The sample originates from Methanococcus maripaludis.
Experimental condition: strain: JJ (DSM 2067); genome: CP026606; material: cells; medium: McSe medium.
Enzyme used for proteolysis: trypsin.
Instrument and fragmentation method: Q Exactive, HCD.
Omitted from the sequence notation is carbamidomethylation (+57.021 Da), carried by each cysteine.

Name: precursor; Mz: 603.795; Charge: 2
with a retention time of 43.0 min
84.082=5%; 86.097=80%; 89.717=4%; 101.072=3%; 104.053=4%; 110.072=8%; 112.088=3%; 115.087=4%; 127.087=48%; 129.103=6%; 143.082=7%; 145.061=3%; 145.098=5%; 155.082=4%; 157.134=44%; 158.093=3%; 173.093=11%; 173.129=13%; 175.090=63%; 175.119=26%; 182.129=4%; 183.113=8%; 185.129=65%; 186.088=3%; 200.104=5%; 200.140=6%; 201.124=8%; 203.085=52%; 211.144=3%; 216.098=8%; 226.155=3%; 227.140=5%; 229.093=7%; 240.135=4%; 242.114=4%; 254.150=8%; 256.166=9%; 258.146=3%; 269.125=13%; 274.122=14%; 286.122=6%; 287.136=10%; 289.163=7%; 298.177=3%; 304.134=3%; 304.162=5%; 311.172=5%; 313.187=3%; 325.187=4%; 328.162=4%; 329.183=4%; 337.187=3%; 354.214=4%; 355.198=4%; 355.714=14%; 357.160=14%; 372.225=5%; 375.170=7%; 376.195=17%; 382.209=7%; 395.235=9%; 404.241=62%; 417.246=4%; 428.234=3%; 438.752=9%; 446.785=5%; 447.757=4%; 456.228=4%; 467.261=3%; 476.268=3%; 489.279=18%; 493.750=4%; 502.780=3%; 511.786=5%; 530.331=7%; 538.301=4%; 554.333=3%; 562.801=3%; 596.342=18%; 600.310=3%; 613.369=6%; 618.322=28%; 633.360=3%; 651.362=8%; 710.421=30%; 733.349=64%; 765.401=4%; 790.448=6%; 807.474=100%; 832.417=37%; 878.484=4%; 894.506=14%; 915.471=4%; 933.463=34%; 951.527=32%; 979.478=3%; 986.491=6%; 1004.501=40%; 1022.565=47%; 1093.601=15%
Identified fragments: 86.097 = Imm-L/I; 104.053 = Imm-M; 112.088 = Imm-R-NH3; 158.093 = y1-NH3; 175.090 = a2; 175.119 = y1; 203.085 = b2; 240.135 = internal LSG-H2O; 258.146 = internal LSG; 274.122 = b3; 286.122 = internal MAT-H2O; 289.163 = y3; 304.134 = internal MAT; 357.160 = b4-H2O; 375.170 = b4; 376.195 = y4; 456.228 = b5-H2O; 489.279 = y5; 493.750 = y10-H2O²⁺; 600.310 = y6-H2O; 618.322 = y6; 733.349 = y7; 832.417 = y8; 933.463 = y9; 986.491 = y10-H2O; 1004.501 = y10
Candidates, best first:
1. AMATVDELSGGR, 99%
Modifications: none | Calculated monoisotopic mass: 1205.5710 Da | Share of listed intensity explained: 40% | Backbone bonds with an ion: 9 of 11 | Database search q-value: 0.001 | From protein: 5,10-methylenetetrahydromethanopterin reductase (mer, A0A7J9P8K4) | Protein positions: 76-87 | Observed mass: 1205.575 Da